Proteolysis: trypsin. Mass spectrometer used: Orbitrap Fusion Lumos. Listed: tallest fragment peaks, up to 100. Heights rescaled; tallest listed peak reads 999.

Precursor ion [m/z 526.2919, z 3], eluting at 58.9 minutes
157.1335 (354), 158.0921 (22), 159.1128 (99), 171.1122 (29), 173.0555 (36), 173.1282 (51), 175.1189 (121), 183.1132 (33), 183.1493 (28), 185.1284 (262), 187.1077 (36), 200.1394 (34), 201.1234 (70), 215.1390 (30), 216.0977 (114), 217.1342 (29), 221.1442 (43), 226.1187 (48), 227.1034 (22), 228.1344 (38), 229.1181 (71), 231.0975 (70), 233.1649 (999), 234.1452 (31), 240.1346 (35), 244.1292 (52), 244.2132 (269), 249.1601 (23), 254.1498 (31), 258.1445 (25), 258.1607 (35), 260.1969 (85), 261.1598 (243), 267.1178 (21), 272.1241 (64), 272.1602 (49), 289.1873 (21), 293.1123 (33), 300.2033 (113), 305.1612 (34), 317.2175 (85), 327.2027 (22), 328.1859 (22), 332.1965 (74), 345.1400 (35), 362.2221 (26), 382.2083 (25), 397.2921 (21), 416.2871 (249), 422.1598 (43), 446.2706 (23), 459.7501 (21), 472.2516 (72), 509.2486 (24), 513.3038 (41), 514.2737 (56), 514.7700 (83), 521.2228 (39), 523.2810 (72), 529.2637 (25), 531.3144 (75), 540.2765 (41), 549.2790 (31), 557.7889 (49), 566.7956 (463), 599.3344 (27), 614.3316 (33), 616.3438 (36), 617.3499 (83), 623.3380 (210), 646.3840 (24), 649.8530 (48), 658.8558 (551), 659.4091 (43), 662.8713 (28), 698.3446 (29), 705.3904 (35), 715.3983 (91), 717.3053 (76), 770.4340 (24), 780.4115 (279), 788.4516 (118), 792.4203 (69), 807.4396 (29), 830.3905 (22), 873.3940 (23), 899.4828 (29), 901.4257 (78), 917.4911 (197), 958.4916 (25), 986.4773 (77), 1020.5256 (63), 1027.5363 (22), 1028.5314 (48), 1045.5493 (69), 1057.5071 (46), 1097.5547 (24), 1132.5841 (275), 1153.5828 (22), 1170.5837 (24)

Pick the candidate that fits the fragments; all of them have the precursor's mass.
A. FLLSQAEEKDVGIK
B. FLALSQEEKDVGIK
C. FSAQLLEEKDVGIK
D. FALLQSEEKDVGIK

Answer: B
b and y ions that find a matching peak: 11 for A, 17 for B, 9 for C and 13 for D.

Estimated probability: 99%
What each peak is: y2 at 260.20 | y3 at 317.22 | y3^2+ at 159.11 | y4 at 416.29 | y5 at 531.31 | y6 at 659.41 | y7 at 788.45 | y8 at 917.49 | y9 at 1045.55 | y9^2+ at 523.28 | y10 at 1132.58 | y10^2+ at 566.80 | y11^2+ at 623.34 | y12^2+ at 658.86 | y13^2+ at 715.40 | b2 at 261.16 | b3 at 332.20 | y5-18 at 513.30 | y7-18 at 770.43 | y8-18 at 899.48 | y9-18 at 1027.54 | y9-18^2+ at 514.27 | y10-18^2+ at 557.79 | y11-18^2+ at 614.33 | y12-18^2+ at 649.85 | b8-17 at 901.43 | b9-18 at 1028.53 | b9-18^2+ at 514.77 | a2 at 233.16 | int LA-28 at 157.13 | int GI at 171.11 | int LS-28 at 173.13 | int LS-18 at 183.11 | int LA at 185.13 | int LS at 201.12 | int SQ at 216.10 | int EK-18 at 240.13 | int KD at 244.13 | int ALS-18 at 254.15 | int EK at 258.14 | int DVG at 272.12 | int ALS at 272.16 | int SQE at 345.14
Another precursor seems to contribute: LDVAGVDLSTSDVKR, 3+, precursor 525.62. Ions: y1 at 175.12 | b2 at 229.12 | b3 at 328.19 | y6 at 705.39 | y7 at 792.42 | y9 at 1020.53